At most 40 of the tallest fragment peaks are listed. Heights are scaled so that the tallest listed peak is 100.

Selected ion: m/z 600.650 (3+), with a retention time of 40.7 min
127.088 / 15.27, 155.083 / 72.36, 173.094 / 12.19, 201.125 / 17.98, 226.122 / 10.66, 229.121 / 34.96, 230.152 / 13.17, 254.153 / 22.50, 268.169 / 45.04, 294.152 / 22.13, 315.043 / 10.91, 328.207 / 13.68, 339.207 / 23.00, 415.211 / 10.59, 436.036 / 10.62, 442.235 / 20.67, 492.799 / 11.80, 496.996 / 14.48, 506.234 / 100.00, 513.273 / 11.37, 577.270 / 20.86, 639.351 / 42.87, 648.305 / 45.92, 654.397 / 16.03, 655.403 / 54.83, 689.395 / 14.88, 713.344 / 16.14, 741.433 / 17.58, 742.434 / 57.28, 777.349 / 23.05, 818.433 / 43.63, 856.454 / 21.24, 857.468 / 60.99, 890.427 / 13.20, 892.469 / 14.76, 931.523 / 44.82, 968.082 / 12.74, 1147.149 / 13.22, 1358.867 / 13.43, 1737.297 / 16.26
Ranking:
- ATVPLQSNVIEAAPDM[Oxidation]K - very likely, 90%
Modified residues: oxidation on M16 | Formula: C77H130N20O27S | Matched intensity: 44% | From protein: DnaJ homolog subfamily C member 13 (DNAJC13, O75165) | Location: 953-969 | Species: Homo sapiens | Neutral mass: 1798.928 Da | Order not fixed by the main ion series: A1-T2, V3-V9, P14-D15, M16-K17
Labelled peaks: 294.152 [y2 +M[Oxidation]K], 506.234 [y4 +PD], 577.270 [y5 +A], 648.305 [y6 +A], 777.349 [y7 +E], 890.427 [y8 +I], 173.094 [b2 +AT], 230.152 [y2-CH4SO], 442.235 [y4-CH4SO], 513.273 [y5-CH4SO], 856.454 [y16-NH3^2], 155.083 [b2-H2O], 254.153 [b3-H2O], 339.207 [internal PLQ], 639.351 [internal PLQSNV]

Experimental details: Material from Homo sapiens was analysed. Protease for the digest: trypsin. Fragmentation type: HCD.